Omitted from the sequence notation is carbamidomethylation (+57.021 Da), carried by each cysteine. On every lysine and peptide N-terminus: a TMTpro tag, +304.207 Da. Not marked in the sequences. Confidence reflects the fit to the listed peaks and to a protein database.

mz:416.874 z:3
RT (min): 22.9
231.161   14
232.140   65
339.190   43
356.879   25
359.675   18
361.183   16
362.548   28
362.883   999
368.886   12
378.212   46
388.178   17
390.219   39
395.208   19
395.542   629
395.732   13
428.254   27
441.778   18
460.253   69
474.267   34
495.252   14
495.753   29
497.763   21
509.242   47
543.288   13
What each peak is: y2 (232.14), y3 (361.18), y4 (474.27), b1 2+ (231.16), b3 2+ (388.18), b5 2+ (509.24), y5-H3PO4 (543.29), b3-H3PO4 2+ (339.19), b4-H3PO4 2+ (395.73), b5-H3PO4 2+ (460.25), precursor-CH4SO 3+ (395.54)
Best hit: RM[Oxidation]S[Phospho]LEGR (prob. 90%)
Mods: oxidation on M2 and phosphorylation on S3; Formula: C41[13C]7H87N14[15N]2O18PS; Bond coverage: 4 of 6; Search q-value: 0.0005; Protein match: Caspase-8 (Casp8, O89110); Protein positions: 186-192; Species: Mus musculus; Neutral mass: 1247.600 Da

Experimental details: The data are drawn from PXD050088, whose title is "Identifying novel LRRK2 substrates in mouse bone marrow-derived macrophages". The material is from Mus musculus. Experimental condition: material: bone marrow-derived macrophages. The enzyme used for digestion was trypsin. Fragmentation was carried out by CID, with Orbitrap Eclipse as the instrument.